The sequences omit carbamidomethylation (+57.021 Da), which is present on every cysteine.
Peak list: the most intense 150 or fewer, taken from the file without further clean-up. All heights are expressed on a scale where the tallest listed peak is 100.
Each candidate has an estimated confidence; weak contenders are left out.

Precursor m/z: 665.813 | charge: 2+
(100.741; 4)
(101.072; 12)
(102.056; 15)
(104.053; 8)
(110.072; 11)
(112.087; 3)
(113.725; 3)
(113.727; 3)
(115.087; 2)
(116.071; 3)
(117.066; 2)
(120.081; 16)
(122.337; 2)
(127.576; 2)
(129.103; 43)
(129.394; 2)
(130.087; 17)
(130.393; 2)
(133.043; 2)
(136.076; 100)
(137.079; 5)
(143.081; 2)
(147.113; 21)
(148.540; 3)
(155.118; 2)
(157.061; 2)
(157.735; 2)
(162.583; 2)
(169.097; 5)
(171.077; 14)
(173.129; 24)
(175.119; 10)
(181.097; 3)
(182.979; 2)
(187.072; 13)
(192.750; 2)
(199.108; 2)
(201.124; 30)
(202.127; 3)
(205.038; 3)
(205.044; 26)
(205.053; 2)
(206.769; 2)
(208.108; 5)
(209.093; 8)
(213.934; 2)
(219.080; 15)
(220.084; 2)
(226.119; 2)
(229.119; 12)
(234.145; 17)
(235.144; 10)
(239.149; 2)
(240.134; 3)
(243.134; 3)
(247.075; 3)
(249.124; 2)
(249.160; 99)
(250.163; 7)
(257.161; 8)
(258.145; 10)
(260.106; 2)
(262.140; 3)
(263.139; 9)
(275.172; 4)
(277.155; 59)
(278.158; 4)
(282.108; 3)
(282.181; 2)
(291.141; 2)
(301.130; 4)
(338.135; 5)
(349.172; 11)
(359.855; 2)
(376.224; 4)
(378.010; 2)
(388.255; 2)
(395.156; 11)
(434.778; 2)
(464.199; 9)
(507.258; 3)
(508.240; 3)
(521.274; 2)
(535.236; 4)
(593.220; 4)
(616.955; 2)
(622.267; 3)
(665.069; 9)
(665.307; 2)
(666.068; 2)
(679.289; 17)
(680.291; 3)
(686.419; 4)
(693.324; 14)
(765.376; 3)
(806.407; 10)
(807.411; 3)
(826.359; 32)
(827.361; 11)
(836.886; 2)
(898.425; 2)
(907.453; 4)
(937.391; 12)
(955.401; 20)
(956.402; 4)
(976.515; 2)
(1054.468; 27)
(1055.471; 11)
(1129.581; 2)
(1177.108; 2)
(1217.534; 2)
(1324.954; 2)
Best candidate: IYVEFGSADDSK (99%)
Modifications: none; Theoretical neutral mass: 1329.6089 Da; Bond coverage: 11 of 11; Observed mass: 1329.611 Da; Residues whose order the peaks leave open: none
Fragment annotation: 136.076 [immonium Y] | 249.160 [a2] | 277.155 [b2] | 129.103 [y1-H2O] | 826.359 [y8] | 201.124 [VE-CO internal] | 1054.468 [y10] | 147.113 [y1] | 955.401 [y9] | 679.289 [y7] | 234.145 [y2] | 130.087 [y1-NH3] | 120.081 [immonium F] | 102.056 [immonium E] | 187.072 [AD internal] | 229.119 [VE internal] | 937.391 [y9-H2O] | 349.172 [y3] | 827.361 [y8 M+1] | 1055.471 [y10 M+1] | 235.144 [YV-CO internal] | 464.199 [y4] | 263.139 [YV internal] | 250.163 [a2 M+1] | 137.079 [immonium Y M+1] | 956.402 [y9 M+1] | 278.158 [b2 M+1] | 535.236 [y5] | 376.224 [b3] | 622.267 [y6] | 202.127 [VE-CO internal M+1] | 680.291 [y7 M+1] | 1217.534 [y11]

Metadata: Digestion of the proteins employed trypsin. Data acquired on Q Exactive.